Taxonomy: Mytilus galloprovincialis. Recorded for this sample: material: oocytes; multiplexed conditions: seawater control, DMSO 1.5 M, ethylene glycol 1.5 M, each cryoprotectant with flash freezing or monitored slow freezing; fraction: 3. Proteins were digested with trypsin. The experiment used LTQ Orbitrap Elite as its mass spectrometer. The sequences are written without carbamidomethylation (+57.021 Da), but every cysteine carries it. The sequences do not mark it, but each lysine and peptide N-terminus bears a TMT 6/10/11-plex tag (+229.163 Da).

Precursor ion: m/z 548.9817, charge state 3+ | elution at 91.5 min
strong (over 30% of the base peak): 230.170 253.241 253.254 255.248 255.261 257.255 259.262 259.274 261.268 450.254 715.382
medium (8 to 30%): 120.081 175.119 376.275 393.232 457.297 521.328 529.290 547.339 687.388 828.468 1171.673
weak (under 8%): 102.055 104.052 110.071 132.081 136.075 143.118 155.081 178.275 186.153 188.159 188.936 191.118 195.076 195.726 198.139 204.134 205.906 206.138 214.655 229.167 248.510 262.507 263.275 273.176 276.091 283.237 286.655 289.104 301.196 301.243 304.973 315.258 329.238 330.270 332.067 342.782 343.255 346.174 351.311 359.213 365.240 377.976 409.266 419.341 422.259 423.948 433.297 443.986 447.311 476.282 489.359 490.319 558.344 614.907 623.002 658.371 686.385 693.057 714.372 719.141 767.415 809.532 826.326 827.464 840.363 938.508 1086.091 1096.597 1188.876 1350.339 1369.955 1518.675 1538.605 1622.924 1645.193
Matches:
1) LNEEIAAQGNK | 90%
Modified residues: only the fixed ones
Theoretical neutral mass: 1643.9248 Da
Cleavages seen: 7 of 10
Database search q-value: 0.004
Protein: glutamate--tRNA ligase (MGAL_10B036714, A0A8B6CIW3)
Precursor neutral mass: 1643.923 Da
Fragment annotation: 102.055 immonium E; 230.170 intact tag; 315.258 a_1; 343.255 b_1; 376.275 y_1; 457.297 b_2; 490.319 y_2; 547.339 y_3; 558.344 a_3; 658.371 y_4-NH3; 687.388 a_4; 715.382 b_4; 828.468 b_5